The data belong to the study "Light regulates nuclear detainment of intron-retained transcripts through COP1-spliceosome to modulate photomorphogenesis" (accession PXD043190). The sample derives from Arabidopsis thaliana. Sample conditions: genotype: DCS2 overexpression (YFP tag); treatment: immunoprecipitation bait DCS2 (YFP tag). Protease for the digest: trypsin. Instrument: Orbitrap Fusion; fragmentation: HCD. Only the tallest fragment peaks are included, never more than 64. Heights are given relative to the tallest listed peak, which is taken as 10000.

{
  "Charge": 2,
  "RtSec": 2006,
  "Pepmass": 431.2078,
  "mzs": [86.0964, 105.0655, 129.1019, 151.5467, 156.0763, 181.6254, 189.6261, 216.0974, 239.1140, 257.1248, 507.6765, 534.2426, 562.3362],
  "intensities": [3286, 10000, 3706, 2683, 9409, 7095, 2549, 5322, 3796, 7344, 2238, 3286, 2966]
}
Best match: SQLFETH
Confidence: 90%
Other contenders: none close
Modifications: none; Formula: C38H56N10O13; Monoisotopic mass: 860.4028 Da; Precursor mass error: -2.1 ppm; Bonds covered: 3 of 6; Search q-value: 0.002; Measured neutral mass: 860.401 Da; Specificity: one end was not made by the enzyme
Peak assignments: {"86.0964": "Imm-L/I", "156.0763": "y1+", "216.0974": "b2+", "239.1140": "y2-H2O+", "257.1248": "y2+"}